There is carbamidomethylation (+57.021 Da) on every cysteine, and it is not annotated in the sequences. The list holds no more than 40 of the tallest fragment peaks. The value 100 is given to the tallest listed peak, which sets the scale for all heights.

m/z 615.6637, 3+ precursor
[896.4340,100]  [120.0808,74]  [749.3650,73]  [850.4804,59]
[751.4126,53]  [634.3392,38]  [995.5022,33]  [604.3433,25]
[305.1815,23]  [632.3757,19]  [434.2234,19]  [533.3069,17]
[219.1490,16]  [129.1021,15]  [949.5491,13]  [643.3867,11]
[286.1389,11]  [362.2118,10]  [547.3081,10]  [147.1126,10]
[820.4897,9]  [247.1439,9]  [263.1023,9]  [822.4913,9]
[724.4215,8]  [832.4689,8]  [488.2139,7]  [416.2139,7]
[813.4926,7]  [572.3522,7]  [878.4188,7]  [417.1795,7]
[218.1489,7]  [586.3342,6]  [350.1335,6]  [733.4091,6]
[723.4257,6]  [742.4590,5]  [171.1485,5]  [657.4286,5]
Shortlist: {"AFKGSIFVVFDSIESAK": "99%"}
Modified residues: none; Formula: C87H133N19O25; Theoretical neutral mass: 1843.9720 Da; Mass error: -1.5 ppm; Matched intensity: 82%; Bond coverage: 11 of 16; From protein: Lupus La protein (SSB, P05455)
Annotation:
120.08 immonium F
129.10 y(1)-H2O+
147.11 y(1)+
218.15 y(2)+
219.15 internal-FV-CO
247.14 internal-FV
263.10 internal-FD
305.18 y(3)+
350.13 internal-FDS
416.21 y(4)-H2O+
434.22 y(4)+
547.31 y(5)+
586.33 b(6)-H2O+
604.34 b(6)+
634.34 y(6)+
749.37 y(7)+
751.41 b(7)+
822.49 a(8)+
832.47 b(8)-H2O+
850.48 b(8)+
878.42 y(8)-H2O+
896.43 y(8)+
949.55 b(9)+
995.50 y(9)+

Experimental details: The sample analysed here came from Homo sapiens. Protease: trypsin. Precursors were fragmented using HCD.